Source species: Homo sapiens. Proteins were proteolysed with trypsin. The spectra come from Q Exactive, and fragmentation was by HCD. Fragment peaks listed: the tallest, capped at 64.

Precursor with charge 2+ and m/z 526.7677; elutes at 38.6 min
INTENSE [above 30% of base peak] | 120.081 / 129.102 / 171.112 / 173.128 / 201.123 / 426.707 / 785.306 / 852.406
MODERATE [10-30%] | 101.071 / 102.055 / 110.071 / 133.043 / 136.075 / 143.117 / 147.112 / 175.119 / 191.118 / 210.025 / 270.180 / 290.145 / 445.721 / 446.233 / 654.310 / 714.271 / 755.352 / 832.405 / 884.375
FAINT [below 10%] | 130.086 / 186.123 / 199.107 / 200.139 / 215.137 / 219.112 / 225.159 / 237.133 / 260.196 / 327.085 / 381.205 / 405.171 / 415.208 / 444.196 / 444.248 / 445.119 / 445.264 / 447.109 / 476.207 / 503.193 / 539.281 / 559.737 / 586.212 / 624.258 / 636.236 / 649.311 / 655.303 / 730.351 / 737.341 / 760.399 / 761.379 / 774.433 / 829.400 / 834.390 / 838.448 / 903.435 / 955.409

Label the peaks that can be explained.
imm. F (120.081), y1-18 (129.102), y1-17 (130.086), y1 (147.112), internal-PT-28 (171.112), a2 (173.128), internal-PT (199.107), y2-18 (200.139), b2 (201.123), a3 (270.180), y8^2 (426.707), y5 (539.281), y6 (654.310), y7-18 (737.341), y7 (755.352), y8-18 (834.390), y8 (852.406)

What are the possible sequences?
{"TVPTDFSSAK": "secure, 99%"}

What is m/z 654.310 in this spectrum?
The peak at m/z 654.310 comes from y6, that is, the last 6 residues (DFSSAK), charge 1+.

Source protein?
Leukocyte surface antigen CD47 (CD47, Q08722), residues 76 to 85.